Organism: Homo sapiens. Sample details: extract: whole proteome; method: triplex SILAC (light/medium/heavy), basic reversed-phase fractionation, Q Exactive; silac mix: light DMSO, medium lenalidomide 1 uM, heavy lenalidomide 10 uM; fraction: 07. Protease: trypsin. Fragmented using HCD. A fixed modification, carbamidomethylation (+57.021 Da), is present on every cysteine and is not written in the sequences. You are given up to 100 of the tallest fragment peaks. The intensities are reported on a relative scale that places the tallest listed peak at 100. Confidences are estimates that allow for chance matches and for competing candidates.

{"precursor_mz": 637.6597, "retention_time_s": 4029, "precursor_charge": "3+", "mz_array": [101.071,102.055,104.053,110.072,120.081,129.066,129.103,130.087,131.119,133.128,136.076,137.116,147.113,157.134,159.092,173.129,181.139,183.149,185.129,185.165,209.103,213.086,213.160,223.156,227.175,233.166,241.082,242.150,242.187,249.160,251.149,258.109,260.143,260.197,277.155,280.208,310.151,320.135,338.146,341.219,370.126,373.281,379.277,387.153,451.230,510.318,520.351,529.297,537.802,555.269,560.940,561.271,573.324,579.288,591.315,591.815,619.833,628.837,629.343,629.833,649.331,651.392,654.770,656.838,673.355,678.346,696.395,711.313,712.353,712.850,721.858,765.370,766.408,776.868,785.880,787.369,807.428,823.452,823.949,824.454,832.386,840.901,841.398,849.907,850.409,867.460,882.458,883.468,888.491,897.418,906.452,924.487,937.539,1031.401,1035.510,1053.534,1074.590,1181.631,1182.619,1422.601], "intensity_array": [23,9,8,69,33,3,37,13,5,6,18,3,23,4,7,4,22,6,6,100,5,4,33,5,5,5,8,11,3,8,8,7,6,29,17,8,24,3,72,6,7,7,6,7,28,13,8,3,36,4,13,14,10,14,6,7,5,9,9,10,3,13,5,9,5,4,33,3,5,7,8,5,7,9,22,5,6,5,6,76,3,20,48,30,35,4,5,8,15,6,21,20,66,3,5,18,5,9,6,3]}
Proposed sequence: VLQEEMKEGTDMFIIK
Certainty: 0.99
Modifications: none
Chemical formula: C84H139N19O27S2
Calculated mass: 1909.9529 Da
Precursor error: +2.3 ppm
Matched intensity: 40%
Bond coverage: 13 of 15
Protein match: Elongation factor-like GTPase 1 (EFL1, Q7Z2Z2)
Protein positions: 1010-1025
Protein's organism: Homo sapiens
Residues the ladder does not order: T10-D11
Assigned peaks: 101.071 -> Imm-Q | 102.055 -> Imm-E | 104.053 -> Imm-M | 120.081 -> Imm-F | 129.103 -> y(1)-H2O | 130.087 -> y(1)-NH3 | 147.113 -> y(1) | 185.165 -> a(2) | 213.160 -> b(2) | 242.187 -> y(2)-H2O | 260.197 -> y(2) | 341.219 -> b(3) | 373.281 -> y(3) | 387.153 -> internal QEE | 520.351 -> y(4) | 591.315 -> y(10) 2+ | 591.815 -> y(10) 2+ M+1 | 651.392 -> y(5) | 656.838 -> y(11) 2+ | 712.353 -> y(12)-H2O 2+ | 712.850 -> y(12)-NH3 2+ | 776.868 -> y(13)-H2O 2+ | 785.880 -> y(13) 2+ | 840.901 -> y(14)-H2O 2+ | 849.907 -> y(14) 2+ | 850.409 -> y(14) 2+ M+1 | 867.460 -> y(7) | 906.452 -> y(15) 2+ | 924.487 -> y(8) | 1035.510 -> y(9)-H2O | 1053.534 -> y(9) | 1181.631 -> y(10)